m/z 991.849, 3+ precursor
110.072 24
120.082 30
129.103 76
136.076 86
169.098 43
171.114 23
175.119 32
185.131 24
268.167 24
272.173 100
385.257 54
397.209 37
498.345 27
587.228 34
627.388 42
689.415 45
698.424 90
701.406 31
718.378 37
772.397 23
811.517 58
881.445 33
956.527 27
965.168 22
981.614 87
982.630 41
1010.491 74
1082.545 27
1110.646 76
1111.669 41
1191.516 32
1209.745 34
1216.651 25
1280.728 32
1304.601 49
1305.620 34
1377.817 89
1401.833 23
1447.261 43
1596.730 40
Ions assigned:
175.119: y1
272.173: y2
385.257: y3
498.345: y4
627.388: y5
698.424: y6
811.517: y7
981.614: y9
1110.646: y10
1377.817: y13
689.415: y13 2+
587.228: b6
1191.516: b11
1304.601: b12
1596.730: b14
169.098: AP internal
171.114: AV internal
185.131: LA internal
268.167: PAV internal
397.209: EPAV internal
718.378: PSKEYI internal
136.076: imm Y
Best candidate: DEAEAAPSKEYIYEPAVEGLLAELLPR
Confidence in the match: 99%
Modifications: none; From protein: ATP synthase gamma chain (atpG, Q72E03); Measured neutral mass: 2972.525 Da

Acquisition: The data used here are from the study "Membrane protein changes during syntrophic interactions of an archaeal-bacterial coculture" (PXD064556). The study covers Nitratidesulfovibrio vulgaris str. Hildenborough and Methanococcus maripaludis S2. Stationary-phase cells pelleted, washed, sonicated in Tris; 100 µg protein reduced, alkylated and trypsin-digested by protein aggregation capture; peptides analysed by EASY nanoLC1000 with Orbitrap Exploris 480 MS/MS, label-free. Sample details: material: whole cells; medium: CCMA medium, anaerobic, 37 °C; time: stationary phase. Digestion enzyme: trypsin. Instrument = Orbitrap Exploris 480; fragmentation = HCD.